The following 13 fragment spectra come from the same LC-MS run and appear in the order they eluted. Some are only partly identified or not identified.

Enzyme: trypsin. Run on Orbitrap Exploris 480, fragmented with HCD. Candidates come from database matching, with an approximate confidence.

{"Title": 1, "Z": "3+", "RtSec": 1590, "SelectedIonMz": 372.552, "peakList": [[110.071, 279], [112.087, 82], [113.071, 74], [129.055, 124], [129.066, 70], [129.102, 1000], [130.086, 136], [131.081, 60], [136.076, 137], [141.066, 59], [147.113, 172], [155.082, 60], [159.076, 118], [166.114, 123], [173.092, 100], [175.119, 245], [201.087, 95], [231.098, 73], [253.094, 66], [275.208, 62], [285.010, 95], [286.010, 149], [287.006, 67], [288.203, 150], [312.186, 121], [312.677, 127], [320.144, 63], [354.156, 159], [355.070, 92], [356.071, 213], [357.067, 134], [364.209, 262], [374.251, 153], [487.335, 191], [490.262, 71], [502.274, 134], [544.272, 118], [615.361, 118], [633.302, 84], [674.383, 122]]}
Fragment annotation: {"y1-H2O": 129.10, "y1": 147.11, "y1-NH3": 130.09, "b6-H2O(2+)": 312.68, "y6": 674.38, "y2": 275.21}
Likeliest peptide: LKAEAEQAKK - very likely
Modified residues: none
Order not shown by the fragments: L1-E4, A5-A8

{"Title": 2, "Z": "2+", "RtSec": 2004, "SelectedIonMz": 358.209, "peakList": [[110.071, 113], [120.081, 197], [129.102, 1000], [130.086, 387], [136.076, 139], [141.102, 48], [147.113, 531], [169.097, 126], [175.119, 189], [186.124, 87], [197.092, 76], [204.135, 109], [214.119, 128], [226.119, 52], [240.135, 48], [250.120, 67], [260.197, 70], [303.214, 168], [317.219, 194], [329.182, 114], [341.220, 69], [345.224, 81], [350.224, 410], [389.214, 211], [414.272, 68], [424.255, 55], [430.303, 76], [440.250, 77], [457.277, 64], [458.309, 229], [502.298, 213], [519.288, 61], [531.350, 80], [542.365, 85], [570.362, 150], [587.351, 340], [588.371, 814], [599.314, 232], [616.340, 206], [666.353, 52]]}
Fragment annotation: {"y1-H2O": 129.10, "y1": 147.11, "y1-NH3": 130.09, "y6-NH3": 599.31, "y5": 502.30, "y4": 389.21, "y6": 616.34, "b2": 214.12, "y2": 204.14, "a2": 186.12, "b2-NH3": 197.09}
Likeliest peptide: VNLGQGK - near certain
Modified residues: none
Order not shown by the fragments: G4-Q5
Apparently also in the isolation window: KGTIGLK, charge 2, m/z 358.74; its peaks: y2 260.20, y3 317.22, y4 430.30, b5 457.28, y5 531.35, b6 570.36, y6 588.37

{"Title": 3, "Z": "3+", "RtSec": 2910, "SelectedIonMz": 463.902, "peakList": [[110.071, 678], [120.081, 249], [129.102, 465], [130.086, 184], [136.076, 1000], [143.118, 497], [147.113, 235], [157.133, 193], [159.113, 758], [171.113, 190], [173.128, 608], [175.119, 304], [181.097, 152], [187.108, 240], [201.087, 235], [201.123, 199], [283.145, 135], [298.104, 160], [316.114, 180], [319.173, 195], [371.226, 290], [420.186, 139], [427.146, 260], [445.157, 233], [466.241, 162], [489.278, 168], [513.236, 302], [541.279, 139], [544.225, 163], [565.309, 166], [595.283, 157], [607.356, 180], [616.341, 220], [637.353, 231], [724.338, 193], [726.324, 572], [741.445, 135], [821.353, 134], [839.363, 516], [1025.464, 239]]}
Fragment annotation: {"imm. Y": 136.08, "imm. H": 110.07, "y1": 175.12, "imm. F": 120.08, "y5": 607.36, "b3": 420.19, "y9-NH3(2+)": 541.28}
Likeliest peptide: YQQPEHALTFR - very likely
Modified residues: none
Order not shown by the fragments: Y1-Q3, P4-H6, A7-F10
Apparently also in the isolation window: EDAEVLAVSVDSEHSHK, charge 4, m/z 463.72; its peaks: y1 147.11, b3 316.11, b4 445.16, b5 544.23, y6 724.34, y7 839.36, y9 1025.46

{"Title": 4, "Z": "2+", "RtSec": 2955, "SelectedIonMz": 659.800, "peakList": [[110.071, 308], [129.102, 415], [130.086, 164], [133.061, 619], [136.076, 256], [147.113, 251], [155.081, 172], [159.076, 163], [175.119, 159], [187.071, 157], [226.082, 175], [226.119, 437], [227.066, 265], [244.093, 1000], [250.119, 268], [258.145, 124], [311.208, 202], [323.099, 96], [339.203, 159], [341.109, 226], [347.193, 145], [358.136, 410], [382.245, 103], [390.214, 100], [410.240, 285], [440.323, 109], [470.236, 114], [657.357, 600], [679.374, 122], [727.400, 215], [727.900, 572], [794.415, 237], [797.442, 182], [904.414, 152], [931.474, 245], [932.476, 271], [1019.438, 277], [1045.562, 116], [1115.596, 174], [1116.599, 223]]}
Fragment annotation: {"y1-H2O": 129.10, "imm. H": 110.07, "y9": 1019.44, "y1": 147.11, "y1-NH3": 130.09, "a2": 159.08, "b2": 187.07, "y8": 904.41, "y4": 470.24}
Likeliest peptide: DAIDSAFEHEGK - very likely
Modified residues: none
Order not shown by the fragments: D1-A2, S5-E8, H9-G11
Apparently also in the isolation window: DQNYPGAIAIHHPNVAEK, charge 3, m/z 658.67; its peaks: b2 244.09, y3 347.19, b3 358.14, y6 657.36, y7 794.42, y8 931.47, y10 1115.60

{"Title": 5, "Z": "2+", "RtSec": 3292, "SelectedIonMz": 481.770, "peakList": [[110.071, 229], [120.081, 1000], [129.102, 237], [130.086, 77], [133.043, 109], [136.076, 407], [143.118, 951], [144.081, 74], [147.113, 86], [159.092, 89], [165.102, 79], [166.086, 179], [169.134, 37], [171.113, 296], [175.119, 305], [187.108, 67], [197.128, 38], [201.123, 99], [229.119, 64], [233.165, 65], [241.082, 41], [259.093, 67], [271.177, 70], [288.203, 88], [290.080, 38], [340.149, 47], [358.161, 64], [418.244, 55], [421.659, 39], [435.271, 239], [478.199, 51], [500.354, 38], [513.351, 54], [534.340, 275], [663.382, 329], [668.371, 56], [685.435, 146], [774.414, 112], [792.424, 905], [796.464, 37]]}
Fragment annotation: {"imm. F": 120.08, "a2": 143.12, "y6": 792.42, "y5": 663.38, "y1": 175.12, "b2": 171.11, "y4": 534.34, "y3": 435.27, "y6-H2O": 774.41, "internal-VE-CO": 201.12, "y2": 288.20, "y2-NH3": 271.18, "internal-EE": 259.09, "internal-VEE": 358.16, "internal-VE": 229.12, "y3-NH3": 418.24, "internal-VEE-H2O": 340.15, "internal-EE-H2O": 241.08}
Likeliest peptide: AVEEVFIR - near certain
Modified residues: none
Order not shown by the fragments: A1-V2

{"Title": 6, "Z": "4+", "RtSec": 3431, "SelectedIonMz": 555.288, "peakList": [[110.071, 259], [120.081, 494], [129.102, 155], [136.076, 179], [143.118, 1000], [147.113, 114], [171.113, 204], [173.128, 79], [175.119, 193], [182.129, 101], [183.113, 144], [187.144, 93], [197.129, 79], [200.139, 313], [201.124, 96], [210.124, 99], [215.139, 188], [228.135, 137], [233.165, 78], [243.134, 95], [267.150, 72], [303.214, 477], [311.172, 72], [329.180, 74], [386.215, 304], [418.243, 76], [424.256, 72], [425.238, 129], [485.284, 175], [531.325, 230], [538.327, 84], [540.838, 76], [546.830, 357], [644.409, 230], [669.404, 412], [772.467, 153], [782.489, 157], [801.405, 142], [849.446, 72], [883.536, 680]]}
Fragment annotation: {"a2": 143.12, "y2": 303.21, "imm. H": 110.07, "y4": 531.33, "y5": 644.41, "b2": 171.11, "y1": 175.12, "imm. Y": 136.08, "y6": 772.47, "y13(2+)": 801.41, "y3": 418.24}
Likeliest peptide: GLMTTIHAYTNDQQILDKR - very likely
Modified residues: none
Order not shown by the fragments: G1-L2, M3-I6, H7-Q13

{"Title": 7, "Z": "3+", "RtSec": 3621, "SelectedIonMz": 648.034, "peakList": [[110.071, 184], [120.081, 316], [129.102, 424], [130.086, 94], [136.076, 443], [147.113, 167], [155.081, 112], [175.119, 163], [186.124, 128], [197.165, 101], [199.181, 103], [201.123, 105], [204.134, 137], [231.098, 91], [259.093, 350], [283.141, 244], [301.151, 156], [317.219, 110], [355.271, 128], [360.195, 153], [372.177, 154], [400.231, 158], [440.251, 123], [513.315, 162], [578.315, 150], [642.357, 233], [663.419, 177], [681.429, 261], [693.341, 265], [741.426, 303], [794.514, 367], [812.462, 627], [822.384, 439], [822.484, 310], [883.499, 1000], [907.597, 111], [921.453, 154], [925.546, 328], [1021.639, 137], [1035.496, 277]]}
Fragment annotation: {"y8": 822.38, "y1-H2O": 129.10, "b8": 794.51, "y10": 1035.50, "y7": 693.34, "b7": 681.43, "precursor-NH3(3+)": 642.36, "b7-H2O": 663.42, "y1": 147.11, "y9": 921.45, "y6": 578.32, "y2": 204.13, "b10": 1021.64, "y2-H2O": 186.12, "b3": 355.27, "internal-PGATL": 440.25, "b9": 907.60, "y3": 317.22, "y1-NH3": 130.09}
Likeliest peptide: KILPGATLINVEDSSSLGK - near certain
Modified residues: none
Order not shown by the fragments: K1-L3, P4-T7

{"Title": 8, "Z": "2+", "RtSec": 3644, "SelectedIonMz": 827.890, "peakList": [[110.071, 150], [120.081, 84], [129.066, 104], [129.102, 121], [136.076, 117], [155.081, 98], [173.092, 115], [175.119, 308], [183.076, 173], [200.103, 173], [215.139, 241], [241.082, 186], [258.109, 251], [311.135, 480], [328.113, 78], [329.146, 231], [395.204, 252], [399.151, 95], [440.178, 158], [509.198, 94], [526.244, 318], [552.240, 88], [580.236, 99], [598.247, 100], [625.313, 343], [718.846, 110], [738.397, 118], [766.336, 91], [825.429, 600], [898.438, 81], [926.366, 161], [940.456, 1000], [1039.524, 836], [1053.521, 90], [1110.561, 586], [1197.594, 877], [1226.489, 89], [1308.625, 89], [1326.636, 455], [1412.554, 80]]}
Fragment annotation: {"y8": 940.46, "y11": 1197.59, "y9": 1039.52, "y7": 825.43, "y10": 1110.56, "b3-H2O": 311.14, "y12": 1326.64, "y5": 625.31, "y4": 526.24, "y1": 175.12, "y3": 395.20, "internal-QE": 258.11, "b3": 329.15, "b2-H2O": 183.08, "internal-AQ": 200.10, "b4-H2O": 440.18, "y6": 738.40, "imm. Y": 136.08, "a2": 173.09, "y13-H2O(2+)": 718.85, "b6-H2O": 598.25, "y12-H2O": 1308.63}
Likeliest peptide: EAQESAVDSIVMGYR - near certain
Modified residues: none
Order not shown by the fragments: E1-Q3, G13-Y14

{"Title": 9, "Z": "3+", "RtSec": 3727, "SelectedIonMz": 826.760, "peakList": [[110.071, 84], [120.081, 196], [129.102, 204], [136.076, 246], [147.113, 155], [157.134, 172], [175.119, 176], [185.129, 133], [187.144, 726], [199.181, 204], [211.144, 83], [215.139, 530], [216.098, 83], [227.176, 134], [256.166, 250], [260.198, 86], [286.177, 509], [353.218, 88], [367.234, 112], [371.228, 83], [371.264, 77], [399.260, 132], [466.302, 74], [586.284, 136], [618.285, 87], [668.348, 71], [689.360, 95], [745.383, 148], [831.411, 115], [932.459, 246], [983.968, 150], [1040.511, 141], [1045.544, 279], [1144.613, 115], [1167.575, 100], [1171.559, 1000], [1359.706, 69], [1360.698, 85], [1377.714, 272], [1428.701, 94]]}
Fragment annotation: {"a2": 187.14, "b2": 215.14, "b3": 286.18, "y13": 1377.71, "y1-H2O": 129.10, "internal-II-CO": 199.18, "internal-IA-CO": 157.13, "y1": 147.11, "y18(2+)": 983.97, "y7": 745.38, "y19(2+)": 1040.51, "internal-II": 227.18, "internal-IA": 185.13, "b4": 399.26, "y11": 1167.58, "y13(2+)": 689.36, "y2": 260.20, "y13-H2O+i": 1360.70, "imm. H": 110.07, "y3-H2O": 371.23, "internal-PL": 211.14, "a4": 371.26, "y13-H2O": 1359.71}
Likeliest peptide: TIAIITDMNQPLGHEVGNANEIK - very likely
Modified residues: none
Order not shown by the fragments: T1-I2, T6-Q10, P11-L12, G13-V16, G17-E21
Apparently also in the isolation window: AAIIFEGENGDSQVLTYQDLHR, charge 3, m/z 826.08; its peaks: y1 175.12, b3 256.17, y5 668.35, y6 831.41, y7 932.46, y8 1045.54, y9 1144.61

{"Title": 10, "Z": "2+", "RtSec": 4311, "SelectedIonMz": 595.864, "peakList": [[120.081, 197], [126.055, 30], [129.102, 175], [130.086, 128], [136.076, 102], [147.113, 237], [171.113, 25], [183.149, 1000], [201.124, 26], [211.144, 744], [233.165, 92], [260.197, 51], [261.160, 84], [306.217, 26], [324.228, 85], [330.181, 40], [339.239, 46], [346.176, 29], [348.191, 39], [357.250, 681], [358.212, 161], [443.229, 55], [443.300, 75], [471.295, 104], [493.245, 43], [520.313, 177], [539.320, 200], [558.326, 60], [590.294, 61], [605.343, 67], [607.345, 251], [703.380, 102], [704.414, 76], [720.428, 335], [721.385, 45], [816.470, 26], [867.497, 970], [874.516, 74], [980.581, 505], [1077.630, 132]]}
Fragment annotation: {"a2": 183.15, "y7": 867.50, "b2": 211.14, "y3": 357.25, "y8": 980.58, "y6": 720.43, "y5": 607.35, "y1": 147.11, "y9(2+)": 539.32, "imm. F": 120.08, "y4": 520.31, "y1-H2O": 129.10, "internal-PLF": 358.21, "y9": 1077.63, "y1-NH3": 130.09, "b4": 471.30, "imm. Y": 136.08, "internal-LF-CO": 233.17, "b3": 324.23, "internal-LF": 261.16, "a4": 443.30, "internal-PLFLS": 558.33, "y2": 260.20, "y3-H2O": 339.24, "internal-FLS-H2O": 330.18, "internal-FLS": 348.19, "b7-H2O": 816.47, "b3-H2O": 306.22, "internal-LS": 201.12}
Likeliest peptide: LPLFLSYPIK - near certain
Modified residues: none
Order not shown by the fragments: none

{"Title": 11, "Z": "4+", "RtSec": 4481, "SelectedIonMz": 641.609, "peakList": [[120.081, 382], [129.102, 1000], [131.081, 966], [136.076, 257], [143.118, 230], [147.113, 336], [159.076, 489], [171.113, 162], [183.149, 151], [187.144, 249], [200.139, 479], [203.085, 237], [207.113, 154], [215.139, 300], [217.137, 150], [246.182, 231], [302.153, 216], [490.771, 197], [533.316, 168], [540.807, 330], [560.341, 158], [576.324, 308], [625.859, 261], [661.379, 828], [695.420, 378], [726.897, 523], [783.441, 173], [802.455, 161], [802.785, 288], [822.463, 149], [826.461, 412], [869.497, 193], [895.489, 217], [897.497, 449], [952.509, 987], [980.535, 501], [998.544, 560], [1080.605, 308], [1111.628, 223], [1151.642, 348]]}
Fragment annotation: {"y1-H2O": 129.10, "y9": 952.51, "a2": 131.08, "b10": 998.54, "y14(2+)": 726.90, "b10-H2O": 980.54, "b2": 159.08, "internal-AK": 200.14, "b9": 897.50, "b8": 826.46, "imm. F": 120.08, "b7": 695.42, "y11": 1151.64, "y1": 147.11, "y10(2+)": 540.81, "y10": 1080.61, "y11(2+)": 576.32, "internal-TL": 215.14, "y23(3+)+i": 802.79, "y12(2+)": 625.86, "internal-TL-CO": 187.14, "internal-MA": 203.09, "y2": 246.18, "internal-GI-CO": 143.12, "b11": 1111.63, "y8": 895.49, "internal-MAV": 302.15, "b10-H2O(2+)": 490.77, "a9": 869.50, "y15(2+)": 783.44, "internal-GI": 171.11, "y23(3+)": 802.46, "y5": 560.34}
Likeliest peptide: SAGIRPLMATLMAVAKGSFTSVQVK - near certain
Modified residues: none
Order not shown by the fragments: S1-A2, G3-L7, M12-A13, S18-T20, S21-Q23

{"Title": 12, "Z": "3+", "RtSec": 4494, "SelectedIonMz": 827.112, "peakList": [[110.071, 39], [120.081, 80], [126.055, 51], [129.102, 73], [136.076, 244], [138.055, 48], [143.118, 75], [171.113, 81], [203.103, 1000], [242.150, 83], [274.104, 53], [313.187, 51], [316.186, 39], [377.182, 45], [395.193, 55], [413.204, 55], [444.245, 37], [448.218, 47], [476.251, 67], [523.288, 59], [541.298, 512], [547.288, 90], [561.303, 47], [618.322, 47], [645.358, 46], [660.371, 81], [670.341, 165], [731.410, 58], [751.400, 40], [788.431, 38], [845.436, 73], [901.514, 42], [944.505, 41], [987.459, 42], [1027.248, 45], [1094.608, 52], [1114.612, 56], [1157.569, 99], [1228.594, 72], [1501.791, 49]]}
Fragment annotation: {"y9": 845.44, "y1-H2O": 129.10, "y12": 1114.61, "y7": 645.36, "y10": 944.51, "imm. H": 110.07}
Likeliest peptide: MGSNVIGTEHLLLGLVAEGEGIAAK - toss-up

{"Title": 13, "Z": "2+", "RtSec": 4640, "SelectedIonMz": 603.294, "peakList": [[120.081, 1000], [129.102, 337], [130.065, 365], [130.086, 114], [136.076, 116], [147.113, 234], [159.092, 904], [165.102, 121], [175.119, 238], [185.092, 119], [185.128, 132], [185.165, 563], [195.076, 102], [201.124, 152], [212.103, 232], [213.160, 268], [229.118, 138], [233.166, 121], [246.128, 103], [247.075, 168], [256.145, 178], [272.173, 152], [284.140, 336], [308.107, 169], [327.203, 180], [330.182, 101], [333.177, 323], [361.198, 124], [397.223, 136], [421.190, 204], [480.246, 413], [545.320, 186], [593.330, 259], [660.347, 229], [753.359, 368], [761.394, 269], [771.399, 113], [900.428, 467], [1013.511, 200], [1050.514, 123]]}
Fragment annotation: {"imm. F": 120.08, "imm. W": 159.09, "y6": 761.39, "y1": 175.12, "y5": 660.35, "y4": 545.32, "y2": 361.20}
Likeliest peptide: [-17.0265]-QFWTDAIWR - near certain
Modified residues: cyclisation to pyroglutamate on the N-terminus
Order not shown by the fragments: Q1-W3, A6-I7